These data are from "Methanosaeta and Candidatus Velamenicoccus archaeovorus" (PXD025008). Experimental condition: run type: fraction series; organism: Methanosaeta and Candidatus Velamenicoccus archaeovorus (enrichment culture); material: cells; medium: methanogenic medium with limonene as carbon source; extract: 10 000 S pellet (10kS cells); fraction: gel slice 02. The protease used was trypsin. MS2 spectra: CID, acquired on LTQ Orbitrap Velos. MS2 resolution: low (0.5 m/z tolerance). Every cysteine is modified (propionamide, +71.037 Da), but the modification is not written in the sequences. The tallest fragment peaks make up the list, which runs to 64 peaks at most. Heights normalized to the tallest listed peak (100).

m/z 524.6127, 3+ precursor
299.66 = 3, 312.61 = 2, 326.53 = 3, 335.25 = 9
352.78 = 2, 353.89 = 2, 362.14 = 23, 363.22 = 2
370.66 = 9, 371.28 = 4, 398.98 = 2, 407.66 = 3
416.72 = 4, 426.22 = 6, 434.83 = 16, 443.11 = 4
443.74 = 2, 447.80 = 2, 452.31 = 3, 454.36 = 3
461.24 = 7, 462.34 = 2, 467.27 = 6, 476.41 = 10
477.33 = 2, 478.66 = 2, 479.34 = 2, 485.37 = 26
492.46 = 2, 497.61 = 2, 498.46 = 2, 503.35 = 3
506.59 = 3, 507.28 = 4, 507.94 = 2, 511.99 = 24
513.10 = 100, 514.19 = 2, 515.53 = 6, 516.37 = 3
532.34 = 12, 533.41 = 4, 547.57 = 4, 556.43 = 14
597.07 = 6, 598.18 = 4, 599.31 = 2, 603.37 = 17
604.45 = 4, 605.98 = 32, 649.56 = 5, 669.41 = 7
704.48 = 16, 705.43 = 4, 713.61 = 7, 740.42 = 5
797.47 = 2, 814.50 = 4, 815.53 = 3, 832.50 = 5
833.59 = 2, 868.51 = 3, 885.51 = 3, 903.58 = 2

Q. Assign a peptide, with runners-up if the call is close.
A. NRQQAAAQTAAVSQK
Probability: 99%

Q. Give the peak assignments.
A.
y3 +SQK: 362.14
y4 +V: 461.24
y5 +A: 532.34
y6 +A: 603.37
y7++ +T: 352.78
y8 +Q: 832.50
y8++: 416.72
y9++ +A: 452.31
b6: 669.41
b6++: 335.25
b7 +A: 740.42
b7++: 370.66
b8 +Q: 868.51
b8++: 434.83
b9++ +T: 485.37
b11++ +AA: 556.43
b12++ +V: 605.98
b9-H2O++: 476.41
b10-H2O++: 511.99
y7 or b14-H2O++: 704.48
y3 13C: 363.22
y4 13C: 462.34
y5 13C: 533.41
y6 13C: 604.45
y8 13C: 833.59

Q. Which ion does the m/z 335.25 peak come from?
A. The signal at m/z 335.25 is annotated b6++: the first 6 residues (NRQQAA), charge 2+.